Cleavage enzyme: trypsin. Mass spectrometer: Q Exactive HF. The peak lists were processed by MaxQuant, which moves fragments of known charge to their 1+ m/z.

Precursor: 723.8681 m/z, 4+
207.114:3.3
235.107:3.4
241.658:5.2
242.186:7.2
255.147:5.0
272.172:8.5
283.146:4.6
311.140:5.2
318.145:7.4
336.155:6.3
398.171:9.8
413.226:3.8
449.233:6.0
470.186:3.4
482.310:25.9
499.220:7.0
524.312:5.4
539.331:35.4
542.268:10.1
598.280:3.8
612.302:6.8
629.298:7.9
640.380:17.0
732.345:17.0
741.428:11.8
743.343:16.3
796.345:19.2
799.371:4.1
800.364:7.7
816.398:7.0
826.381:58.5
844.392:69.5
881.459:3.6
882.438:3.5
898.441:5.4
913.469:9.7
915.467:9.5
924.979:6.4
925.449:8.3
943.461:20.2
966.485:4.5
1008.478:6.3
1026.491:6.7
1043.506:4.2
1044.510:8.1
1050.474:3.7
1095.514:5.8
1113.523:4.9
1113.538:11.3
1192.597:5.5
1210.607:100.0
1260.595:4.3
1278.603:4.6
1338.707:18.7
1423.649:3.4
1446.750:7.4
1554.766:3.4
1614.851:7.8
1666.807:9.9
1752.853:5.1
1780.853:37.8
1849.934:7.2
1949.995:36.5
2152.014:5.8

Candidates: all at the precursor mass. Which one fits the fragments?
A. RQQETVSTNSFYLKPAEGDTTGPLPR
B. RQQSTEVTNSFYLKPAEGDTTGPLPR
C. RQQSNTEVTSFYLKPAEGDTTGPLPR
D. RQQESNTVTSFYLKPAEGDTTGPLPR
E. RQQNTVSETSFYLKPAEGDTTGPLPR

Option: D; peptide: RQQESNTVTSFYLKPAEGDTTGPLPR. Count of matched b and y ions: 20 for A, 19 for B, 22 for C, 24 for D and 21 for E.

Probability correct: 99%
Peak assignments: {"b3++": 207.114, "internal SF": 235.107, "y4++": 241.658, "internal LK": 242.186, "y2-NH3": 255.147, "y2": 272.172, "internal FY-CO": 283.146, "internal FY": 311.140, "internal TSF-H2O": 318.145, "internal TSF": 336.155, "internal SFY": 398.171, "b3": 413.226, "internal PAEGD": 470.186, "y4": 482.310, "internal TSFY": 499.220, "y5": 539.331, "b4": 542.268, "b5": 629.298, "y6": 640.380, "y7": 741.428, "b6": 743.343, "a7": 816.398, "b7-H2O": 826.381, "b7": 844.392, "y16++": 881.459, "y9": 913.469, "a8": 915.467, "y17++": 924.979, "b8-H2O": 925.449, "b8": 943.461, "b9-H2O": 1026.491, "b9": 1044.510, "b10-H2O": 1113.523, "y12-H2O": 1192.597, "y12": 1210.607, "b11-H2O": 1260.595, "b11": 1278.603, "y13": 1338.707, "b12-H2O": 1423.649, "b13": 1554.766, "y15": 1614.851, "y18": 1949.995, "b19": 2152.014}